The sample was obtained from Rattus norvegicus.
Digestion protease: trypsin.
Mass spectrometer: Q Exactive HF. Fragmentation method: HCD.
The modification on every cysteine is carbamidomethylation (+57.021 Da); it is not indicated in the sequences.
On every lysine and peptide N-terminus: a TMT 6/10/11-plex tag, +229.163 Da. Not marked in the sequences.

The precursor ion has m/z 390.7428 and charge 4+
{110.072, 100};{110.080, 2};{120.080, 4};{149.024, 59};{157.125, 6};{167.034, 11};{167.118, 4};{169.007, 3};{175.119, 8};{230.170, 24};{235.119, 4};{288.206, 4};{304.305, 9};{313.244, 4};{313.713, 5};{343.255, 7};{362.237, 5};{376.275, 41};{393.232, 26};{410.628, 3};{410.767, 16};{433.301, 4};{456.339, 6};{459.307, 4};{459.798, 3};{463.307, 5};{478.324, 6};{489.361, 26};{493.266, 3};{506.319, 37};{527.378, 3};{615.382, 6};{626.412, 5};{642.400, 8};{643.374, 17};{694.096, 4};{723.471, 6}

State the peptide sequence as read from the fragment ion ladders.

Since the precursor at m/z 390.7428 has charge 4+, its neutral mass is 1558.942 Da.

y ladder from the C-terminus, baseline water + proton = 19.018:
y1 376.275: +357.257 = K(+229.16)
y2 489.361: +113.086 = L/I
y3 626.412: +137.051 = H
y4 723.471: +97.059 = P
Taking the last y ion from MH+ leaves 836.48 = an unread stretch

b ions in order from the N-terminus, measured from a proton (1.007):
b1 393.232: +392.225 = Y with the terminal +229.16
b2 506.319: +113.087 = L/I
b3 643.374: +137.055 = H

Given the precursor mass, the b ion at 643.374 and the y ion at 723.471 break bonds that are 194.11 apart: a gap consistent with P + P

These singly charged ions give only part of the sequence: YLH[gap 194.11]PHLK. Any L could be I.

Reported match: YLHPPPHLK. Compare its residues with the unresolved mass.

PP weighs 194.106, for the gap of 194.11.
The whole peptide comes to 1558.939 Da, against 1558.942 measured.

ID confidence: 99%
Fragment assignments:
- 110.072: immonium H
- 230.170: tag ion
- 235.119: internal HP
- 313.713: y3(2+)
- 362.237: y4(2+)
- 376.275: y1
- 393.232: b1
- 410.767: y5(2+)
- 478.324: a2
- 489.361: y2
- 506.319: b2
- 615.382: a3
- 626.412: y3
- 643.374: b3
- 723.471: y4